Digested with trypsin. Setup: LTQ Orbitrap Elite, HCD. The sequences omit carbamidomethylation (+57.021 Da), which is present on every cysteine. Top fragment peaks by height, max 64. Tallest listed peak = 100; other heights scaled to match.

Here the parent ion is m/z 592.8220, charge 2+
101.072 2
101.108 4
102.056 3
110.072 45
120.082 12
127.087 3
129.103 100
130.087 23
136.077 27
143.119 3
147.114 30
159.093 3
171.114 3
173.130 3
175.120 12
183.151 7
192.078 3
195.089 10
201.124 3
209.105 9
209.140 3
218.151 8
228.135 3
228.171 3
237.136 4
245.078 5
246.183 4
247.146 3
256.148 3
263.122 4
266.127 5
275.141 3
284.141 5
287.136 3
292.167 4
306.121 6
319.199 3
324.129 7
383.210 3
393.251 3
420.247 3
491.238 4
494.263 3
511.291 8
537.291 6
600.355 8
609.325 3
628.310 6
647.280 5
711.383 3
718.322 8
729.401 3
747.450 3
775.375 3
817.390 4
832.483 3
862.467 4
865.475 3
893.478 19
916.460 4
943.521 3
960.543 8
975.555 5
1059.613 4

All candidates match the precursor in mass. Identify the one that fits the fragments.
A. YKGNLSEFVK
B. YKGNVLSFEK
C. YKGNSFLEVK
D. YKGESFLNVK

A

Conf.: 99%
Marked peaks:
129.10 y1-H2O
147.11 y1
136.08 Imm-Y
130.09 y1-NH3
893.48 y8
120.08 Imm-F
511.29 y9++
246.18 y2
101.11 Imm-K
292.17 b2
102.06 Imm-E
609.33 y5
228.17 y2-H2O
393.25 y3
275.14 b2-NH3